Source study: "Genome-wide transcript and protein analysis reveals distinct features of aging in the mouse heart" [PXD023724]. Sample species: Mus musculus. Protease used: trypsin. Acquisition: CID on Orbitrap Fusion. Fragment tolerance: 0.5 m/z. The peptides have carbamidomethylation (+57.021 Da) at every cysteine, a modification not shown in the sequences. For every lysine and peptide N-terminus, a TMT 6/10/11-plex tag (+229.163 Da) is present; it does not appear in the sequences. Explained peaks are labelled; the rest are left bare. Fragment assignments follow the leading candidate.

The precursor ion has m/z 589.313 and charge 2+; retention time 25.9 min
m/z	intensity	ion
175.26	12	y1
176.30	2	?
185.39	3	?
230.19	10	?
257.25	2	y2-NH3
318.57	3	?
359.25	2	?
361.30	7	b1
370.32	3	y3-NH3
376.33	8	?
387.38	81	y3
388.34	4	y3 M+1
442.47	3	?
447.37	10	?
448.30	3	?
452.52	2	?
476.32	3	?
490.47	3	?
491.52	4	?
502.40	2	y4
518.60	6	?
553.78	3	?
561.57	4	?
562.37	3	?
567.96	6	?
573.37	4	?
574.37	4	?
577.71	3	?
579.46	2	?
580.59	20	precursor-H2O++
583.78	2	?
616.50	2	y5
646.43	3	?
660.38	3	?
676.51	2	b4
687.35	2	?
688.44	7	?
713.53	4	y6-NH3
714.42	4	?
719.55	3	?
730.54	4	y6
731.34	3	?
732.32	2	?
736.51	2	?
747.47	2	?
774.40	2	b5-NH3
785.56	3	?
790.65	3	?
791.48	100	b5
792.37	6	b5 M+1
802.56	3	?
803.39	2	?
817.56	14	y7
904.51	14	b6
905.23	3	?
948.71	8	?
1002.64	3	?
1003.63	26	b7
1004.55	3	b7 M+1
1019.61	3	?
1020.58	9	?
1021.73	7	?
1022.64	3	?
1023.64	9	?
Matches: {"MSNNDLVR": "99%"}
Formula: C45[13C]4H85N14[15N]O16S
Calculated monoisotopic mass: 1176.6124 Da
Intensity explained: 63%
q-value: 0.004
From protein: Tropomodulin-1 (Tmod1, P49813)
Position in protein: 333-340
Observed mass: 1176.611 Da
Termini: one end was not made by the enzyme
Stretches of unproven order: none